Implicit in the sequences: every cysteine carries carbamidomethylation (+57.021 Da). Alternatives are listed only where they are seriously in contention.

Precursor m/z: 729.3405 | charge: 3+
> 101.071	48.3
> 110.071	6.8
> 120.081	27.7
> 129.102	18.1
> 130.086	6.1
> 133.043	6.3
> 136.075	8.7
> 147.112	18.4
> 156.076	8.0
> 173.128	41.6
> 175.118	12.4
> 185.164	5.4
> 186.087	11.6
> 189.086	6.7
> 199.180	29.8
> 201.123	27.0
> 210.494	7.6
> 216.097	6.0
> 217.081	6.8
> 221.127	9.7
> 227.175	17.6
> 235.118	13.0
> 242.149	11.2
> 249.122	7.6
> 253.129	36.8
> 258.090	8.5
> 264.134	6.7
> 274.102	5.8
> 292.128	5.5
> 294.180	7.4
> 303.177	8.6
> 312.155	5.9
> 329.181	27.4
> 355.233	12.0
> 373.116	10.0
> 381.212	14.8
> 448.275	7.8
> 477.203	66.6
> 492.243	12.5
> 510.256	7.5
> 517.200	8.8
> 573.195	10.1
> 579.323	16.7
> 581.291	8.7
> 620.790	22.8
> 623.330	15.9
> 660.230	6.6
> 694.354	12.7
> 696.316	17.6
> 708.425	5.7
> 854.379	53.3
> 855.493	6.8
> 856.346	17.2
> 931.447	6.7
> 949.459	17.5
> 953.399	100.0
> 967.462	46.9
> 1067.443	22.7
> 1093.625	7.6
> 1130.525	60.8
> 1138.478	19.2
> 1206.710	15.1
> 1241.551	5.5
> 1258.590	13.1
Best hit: ILQSSFTDGVANPCDAESFK
P(correct): 99%
Molecular formula: C94H144N24O34S | Mass error: -0.0 ppm | Measured neutral mass: 2185.000 Da
Ions assigned: 147.112 (y1) | 294.180 (y2) | 381.212 (y3) | 510.256 (y4) | 581.291 (y5) | 696.316 (y6) | 856.346 (y7) | 953.399 (y8) | 477.203 (y8++) | 1067.443 (y9) | 1138.478 (y10) | 227.175 (b2) | 355.233 (b3) | 949.459 (b9) | 129.102 (y1-H2O) | 130.086 (y1-NH3) | 492.243 (y4-H2O) | 931.447 (b9-H2O) | 199.180 (a2) | 274.102 (internal TDG) | 329.181 (internal LQS) | 373.116 (internal PCD) | 573.195 (internal PCDAE) | 660.230 (internal PCDAES) | 101.071 (immonium Q) | 120.081 (immonium F) | 133.043 (immonium C(cam))

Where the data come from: The analysed material came from Actinia fragacea. The sample was digested using trypsin. Instrument for these spectra: Q Exactive HF.